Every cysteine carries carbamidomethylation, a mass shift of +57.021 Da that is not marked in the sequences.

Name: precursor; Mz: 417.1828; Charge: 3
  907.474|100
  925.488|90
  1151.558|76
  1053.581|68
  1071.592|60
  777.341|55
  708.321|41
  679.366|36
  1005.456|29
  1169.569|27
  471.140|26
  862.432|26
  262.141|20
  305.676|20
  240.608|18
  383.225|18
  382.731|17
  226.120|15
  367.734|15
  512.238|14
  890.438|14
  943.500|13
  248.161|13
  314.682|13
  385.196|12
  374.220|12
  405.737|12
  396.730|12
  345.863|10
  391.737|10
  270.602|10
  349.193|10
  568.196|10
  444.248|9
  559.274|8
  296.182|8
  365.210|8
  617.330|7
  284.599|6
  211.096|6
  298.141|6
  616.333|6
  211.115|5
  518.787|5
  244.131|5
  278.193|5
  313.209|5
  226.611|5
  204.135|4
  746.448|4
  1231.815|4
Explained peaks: 262.141 -> y_2; 313.209 -> b_2; 240.608 -> b_3²⁺; 708.321 -> b_5; 244.131 -> y_2-H2O; 444.248 -> y_4-H3PO4; 559.274 -> y_5-H3PO4; 296.182 -> b_2-NH3; 248.161 -> b_4-H3PO4²⁺; 305.676 -> b_5-H3PO4²⁺; 777.341 -> b_6-H3PO4; 890.438 -> b_7-H3PO4; 1005.456 -> b_8-H3PO4
Call: RRS[+79.9663]LDS[+79.9663]IDK
Certainty: uncertain
Lower-ranked matches: RRS[+79.9663]LDS[+79.9663]LDK [uncertain]
The sequence fits with Ile and with Leu.
Measured neutral mass: 1248.527 Da

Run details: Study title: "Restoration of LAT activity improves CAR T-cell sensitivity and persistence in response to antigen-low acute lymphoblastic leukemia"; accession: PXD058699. The origin of the sample is Homo sapiens. Proteins were subjected to digestion with trypsin. What were the spectra measured on? Q Exactive HF-X. Fragments with a clear isotope pattern were recalculated as singly charged ions.